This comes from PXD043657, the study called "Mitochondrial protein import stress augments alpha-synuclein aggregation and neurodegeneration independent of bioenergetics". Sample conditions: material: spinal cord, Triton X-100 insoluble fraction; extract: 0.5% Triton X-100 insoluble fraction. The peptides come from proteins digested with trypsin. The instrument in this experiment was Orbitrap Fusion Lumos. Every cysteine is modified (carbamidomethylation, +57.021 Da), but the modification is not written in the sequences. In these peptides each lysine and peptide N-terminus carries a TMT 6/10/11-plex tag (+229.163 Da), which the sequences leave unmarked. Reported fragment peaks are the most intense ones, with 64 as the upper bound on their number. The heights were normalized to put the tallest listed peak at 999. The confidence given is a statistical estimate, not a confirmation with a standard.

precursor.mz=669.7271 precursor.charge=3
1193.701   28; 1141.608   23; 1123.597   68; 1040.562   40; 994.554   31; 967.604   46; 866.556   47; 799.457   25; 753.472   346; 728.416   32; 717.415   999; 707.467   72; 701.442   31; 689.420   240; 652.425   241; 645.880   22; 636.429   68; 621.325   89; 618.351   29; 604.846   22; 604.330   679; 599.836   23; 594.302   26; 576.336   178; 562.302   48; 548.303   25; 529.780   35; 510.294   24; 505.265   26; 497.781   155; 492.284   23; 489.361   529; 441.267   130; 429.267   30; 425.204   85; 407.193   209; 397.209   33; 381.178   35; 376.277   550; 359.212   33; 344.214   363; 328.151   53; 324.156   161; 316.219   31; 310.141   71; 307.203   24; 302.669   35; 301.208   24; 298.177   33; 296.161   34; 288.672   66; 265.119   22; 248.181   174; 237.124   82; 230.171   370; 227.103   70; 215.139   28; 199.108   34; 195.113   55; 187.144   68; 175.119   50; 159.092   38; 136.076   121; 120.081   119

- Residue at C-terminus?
  Lysine (K).

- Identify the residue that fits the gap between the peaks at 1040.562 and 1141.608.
  A residue mass of 101.048, that of threonine (T), matches the observed gap of 101.046.

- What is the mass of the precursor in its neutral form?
  2006.159 Da [(m/z − 1.00728) × 3].

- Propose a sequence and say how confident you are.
  NPYLPPETITYLK
Confidence: 0.99
Alternative assignments: n/a

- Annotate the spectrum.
  136.076,imm(Y)
187.144,TI-28 internal
195.113,PP internal
199.108,PE-28 internal
215.139,TI internal
227.103,PE internal
230.171,whole tag
237.124,TY-28 internal
265.119,TY internal
310.141,PET-18 internal
316.219,a1
324.156,PPE internal
328.151,PET internal
344.214,b1
376.277,y1
425.204,PPET internal
441.267,b2
489.361,y2
576.336,a3
604.330,b3
645.880,y9(2+)
652.425,y3
689.420,a4
717.415,b4
753.472,y4
866.556,y5
967.604,y6
1040.562,b7
1123.597,b8-18
1141.608,b8
1193.701,y8

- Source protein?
  Apolipoprotein D (Apod, P51910), residues 152 to 164.

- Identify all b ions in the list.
  b1, b2, b3, b4, b7 and b8.

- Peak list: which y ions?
  y1, y2, y3, y4, y5, y6, y8 and y9.

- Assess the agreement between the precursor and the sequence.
  The theoretical m/z is 669.7237, which gives an error of +5.0 ppm.